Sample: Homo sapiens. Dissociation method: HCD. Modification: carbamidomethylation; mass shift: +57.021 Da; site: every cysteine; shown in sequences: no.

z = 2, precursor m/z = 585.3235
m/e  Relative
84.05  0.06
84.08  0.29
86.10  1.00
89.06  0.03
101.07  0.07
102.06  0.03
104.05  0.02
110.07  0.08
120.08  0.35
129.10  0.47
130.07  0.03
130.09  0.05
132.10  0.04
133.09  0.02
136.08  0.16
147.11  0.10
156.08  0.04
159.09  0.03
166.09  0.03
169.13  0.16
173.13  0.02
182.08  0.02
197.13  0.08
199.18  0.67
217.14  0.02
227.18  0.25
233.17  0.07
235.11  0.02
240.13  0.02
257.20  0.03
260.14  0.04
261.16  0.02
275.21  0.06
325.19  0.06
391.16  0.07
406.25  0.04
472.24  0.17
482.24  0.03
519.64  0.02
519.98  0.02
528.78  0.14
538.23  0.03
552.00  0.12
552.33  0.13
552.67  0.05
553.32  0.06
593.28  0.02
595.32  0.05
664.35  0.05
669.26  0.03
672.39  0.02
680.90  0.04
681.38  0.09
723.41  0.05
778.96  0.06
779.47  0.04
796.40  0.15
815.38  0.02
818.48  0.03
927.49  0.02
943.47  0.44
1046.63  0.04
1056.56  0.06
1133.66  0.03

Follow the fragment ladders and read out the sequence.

The neutral mass of the precursor (m/z 585.3235, 2+) is 1168.632 Da.

The y-ion series, read from the C-terminus, with a start of 19.018 (water plus a proton):
y1 147.11: +128.09 = K
y2 275.21: +128.10 = K
y3 406.25: +131.04 = M
y4 553.32: +147.07 = F
y5 681.38: +128.06 = Q
y6 796.40: +115.02 = D
y7 943.47: +147.07 = F
y8 1056.56: +113.09 = L/I
Difference between MH+ and the last y ion: 113.08 = L/I

The peptide assignment is LLFDQFMKK, for which the calculated mass is 1168.631 Da. The masses do not tell L from I, so that choice is not read from the ladders.

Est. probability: 99%
Explained peaks:
mz,ion
147.11,y1
275.21,y2
406.25,y3
553.32,y4
681.38,y5
796.40,y6
943.47,y7
472.24,y7++
1056.56,y8
528.78,y8++
227.18,b2
129.10,y1-H2O
130.09,y1-NH3
257.20,y2-H2O
664.35,y5-NH3
199.18,a2
233.17,int LF-CO
260.14,int MK
261.16,int LF
391.16,int FDQ
538.23,int FDQF
84.05,immonium Q-NH3
84.08,immonium K-NH3
86.10,immonium L/I
101.07,immonium Q
104.05,immonium M
120.08,immonium F